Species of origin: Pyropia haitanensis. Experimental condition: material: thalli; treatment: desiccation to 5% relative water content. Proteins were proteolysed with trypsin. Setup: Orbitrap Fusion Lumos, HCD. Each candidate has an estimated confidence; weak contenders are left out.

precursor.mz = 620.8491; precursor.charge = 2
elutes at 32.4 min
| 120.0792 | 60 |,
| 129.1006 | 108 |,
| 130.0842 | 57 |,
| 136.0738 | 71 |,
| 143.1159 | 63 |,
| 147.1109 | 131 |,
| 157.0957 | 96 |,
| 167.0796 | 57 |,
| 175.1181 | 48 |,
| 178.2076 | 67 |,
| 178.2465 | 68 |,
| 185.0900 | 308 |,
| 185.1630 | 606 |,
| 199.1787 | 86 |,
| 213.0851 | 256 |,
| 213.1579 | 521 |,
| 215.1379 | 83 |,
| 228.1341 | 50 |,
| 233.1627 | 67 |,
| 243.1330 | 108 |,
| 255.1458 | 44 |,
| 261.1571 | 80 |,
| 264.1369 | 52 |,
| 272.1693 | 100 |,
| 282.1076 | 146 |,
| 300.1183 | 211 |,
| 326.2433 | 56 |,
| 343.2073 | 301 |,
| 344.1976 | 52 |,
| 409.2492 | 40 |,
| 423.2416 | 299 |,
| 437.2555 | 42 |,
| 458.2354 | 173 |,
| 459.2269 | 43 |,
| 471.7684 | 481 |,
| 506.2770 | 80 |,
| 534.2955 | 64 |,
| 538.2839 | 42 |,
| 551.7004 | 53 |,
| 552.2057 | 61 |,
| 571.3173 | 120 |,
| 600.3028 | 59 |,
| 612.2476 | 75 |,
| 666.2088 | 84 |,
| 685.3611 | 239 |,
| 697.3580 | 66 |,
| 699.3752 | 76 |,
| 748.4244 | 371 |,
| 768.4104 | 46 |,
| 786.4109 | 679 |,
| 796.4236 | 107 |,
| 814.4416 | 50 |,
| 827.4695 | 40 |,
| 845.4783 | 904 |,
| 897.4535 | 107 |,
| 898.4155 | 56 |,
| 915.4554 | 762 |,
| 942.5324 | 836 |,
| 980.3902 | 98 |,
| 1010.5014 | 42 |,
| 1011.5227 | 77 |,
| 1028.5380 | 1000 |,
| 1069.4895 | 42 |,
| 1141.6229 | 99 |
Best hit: VLLETNLDAPR
P(correct): 99%
PTMs: none; Molecular formula: C54H93N15O18; Calculated monoisotopic mass: 1239.6823 Da; Share of listed intensity explained: 46%; Bond coverage: 10 of 10; Protein match: Uncharacterized protein (I4F81_002158, A0ACC3BNJ2); Neutral mass: 1239.684 Da; Residues the ladder does not order: none
Interpreted peaks: {"y1": 175.1181, "a2": 185.1630, "b2": 213.1579, "int LE-CO": 215.1379, "int NL": 228.1341, "int LE": 243.1330, "y2-NH3": 255.1458, "y2": 272.1693, "b3": 326.2433, "y3": 343.2073, "y4": 458.2354, "y5": 571.3173, "y6": 685.3611, "y7-H2O": 768.4104, "y7": 786.4109, "y8-H2O": 897.4535, "y8-NH3": 898.4155, "y8": 915.4554, "y9-NH3": 1011.5227, "y9": 1028.5380, "y10": 1141.6229}
Looks chimeric with: DPSPPPLEYVK, charge 2, m/z 621.32; its peaks: y1 147.1109, b2 213.0851, b3 300.1183, y4 538.2839, y6 748.4244, y7 845.4783, y8 942.5324